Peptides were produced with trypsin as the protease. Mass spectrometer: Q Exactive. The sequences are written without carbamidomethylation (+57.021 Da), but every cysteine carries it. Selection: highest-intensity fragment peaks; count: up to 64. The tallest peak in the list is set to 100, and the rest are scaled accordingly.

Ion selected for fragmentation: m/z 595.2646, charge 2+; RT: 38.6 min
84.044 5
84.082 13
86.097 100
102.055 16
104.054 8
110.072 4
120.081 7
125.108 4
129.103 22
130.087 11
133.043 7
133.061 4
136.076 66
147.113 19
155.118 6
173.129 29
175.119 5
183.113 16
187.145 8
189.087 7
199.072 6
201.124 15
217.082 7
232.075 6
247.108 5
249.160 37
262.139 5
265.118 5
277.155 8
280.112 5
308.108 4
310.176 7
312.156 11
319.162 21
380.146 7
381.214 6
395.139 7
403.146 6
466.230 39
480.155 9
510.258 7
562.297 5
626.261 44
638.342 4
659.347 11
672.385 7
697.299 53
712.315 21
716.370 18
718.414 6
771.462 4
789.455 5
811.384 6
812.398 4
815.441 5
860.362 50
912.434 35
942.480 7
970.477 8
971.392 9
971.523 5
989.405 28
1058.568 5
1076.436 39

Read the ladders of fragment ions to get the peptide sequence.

The 2+ precursor ion, m/z 595.2646, has neutral mass 1188.515 Da.

y series from the C-terminal end, starting value H2O + H+ (19.018):
y1 147.113: +128.095 = K
y2 262.139: +115.026 = D
y3 319.162: +57.023 = G
y4 466.230: +147.068 = F
y5 626.261: +160.031 = C(+57.02)
y6 697.299: +71.038 = A
y7 860.362: +163.063 = Y
y8 989.405: +129.043 = E
y9 1076.436: +87.031 = S
From the end of the y ladder to the whole peptide (MH+): 113.09 = L/I

The matched peptide reads LSEYACFGDK and has a calculated mass of 1188.512 Da. The mass differences alone cannot distinguish L from I.

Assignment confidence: confident, 99%
Ions assigned: y(1) = 147.113; y(2) = 262.139; y(3) = 319.162; y(4) = 466.230; y(5) = 626.261; y(6) = 697.299; y(7) = 860.362; y(8) = 989.405; y(9) = 1076.436; b(2) = 201.124; y(1)-H2O = 129.103; y(1)-NH3 = 130.087; y(8)-H2O = 971.392; b(2)-H2O = 183.113; b(3)-H2O = 312.156; a(2) = 173.129; internal SE-CO = 189.087; internal SE-H2O = 199.072; internal SE = 217.082; internal AC = 232.075; internal CF-CO = 280.112; internal CF = 308.108; internal SEY = 380.146; internal YAC = 395.139; internal CFGD = 480.155; imm. E-H2O = 84.044; imm. K-NH3 = 84.082; imm. L/I = 86.097; imm. E = 102.055; imm. F = 120.081; imm. C(cam) = 133.043; imm. Y = 136.076
Probably mixed in: YLTVSDEAYK/2 at m/z 594.79, with b(2) = 277.155; y(2) = 310.176; y(3) = 381.214; y(4) = 510.258; y(6) = 712.315; y(7) = 811.384; y(8) = 912.434